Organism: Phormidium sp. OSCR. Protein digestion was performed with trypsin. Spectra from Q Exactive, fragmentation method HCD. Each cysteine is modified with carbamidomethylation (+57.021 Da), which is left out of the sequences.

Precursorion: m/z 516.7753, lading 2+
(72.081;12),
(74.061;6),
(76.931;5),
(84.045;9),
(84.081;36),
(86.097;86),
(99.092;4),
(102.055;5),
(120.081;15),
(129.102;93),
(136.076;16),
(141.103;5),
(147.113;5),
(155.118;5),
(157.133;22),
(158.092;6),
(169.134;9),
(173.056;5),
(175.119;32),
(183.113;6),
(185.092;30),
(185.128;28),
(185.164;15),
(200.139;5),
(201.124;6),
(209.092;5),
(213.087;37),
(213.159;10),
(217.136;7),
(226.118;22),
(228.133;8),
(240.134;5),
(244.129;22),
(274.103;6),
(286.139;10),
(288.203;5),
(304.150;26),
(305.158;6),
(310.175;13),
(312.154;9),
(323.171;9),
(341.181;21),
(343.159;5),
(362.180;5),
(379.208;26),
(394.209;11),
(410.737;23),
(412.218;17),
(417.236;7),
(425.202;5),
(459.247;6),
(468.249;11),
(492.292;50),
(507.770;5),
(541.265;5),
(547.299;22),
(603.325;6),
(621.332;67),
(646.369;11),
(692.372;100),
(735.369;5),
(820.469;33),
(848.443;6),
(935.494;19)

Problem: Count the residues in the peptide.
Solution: Its length is 9 residues.

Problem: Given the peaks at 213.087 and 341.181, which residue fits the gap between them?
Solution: That is a gap of 128.094, so it matches lysine (K) (residue mass 128.095).

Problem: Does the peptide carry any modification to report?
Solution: No, none to report.

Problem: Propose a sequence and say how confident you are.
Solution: PDKAELGFR
ID confidence: very strong

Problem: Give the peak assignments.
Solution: imm(E-H2O) 84.045, imm(K-NH3) 84.081, imm(L/I) 86.097, imm(E) 102.055, imm(F) 120.081, y1-NH3+ 158.092, y1+ 175.119, a2+ 185.092, int. KA 200.139, b2+ 213.087, int. DK 244.129, y2-NH3+ 305.158, b3-H2O+ 323.171, b3+ 341.181, y3-NH3+ 362.180, y3+ 379.208, b4-H2O+ 394.209, y7++ 410.737, b4+ 412.218, y8-H2O++ 459.247, y8++ 468.249, y4+ 492.292, precursor-H2O++ 507.770, b5+ 541.265, y5-H2O+ 603.325, y5+ 621.332, y6+ 692.372, y7+ 820.469, y8+ 935.494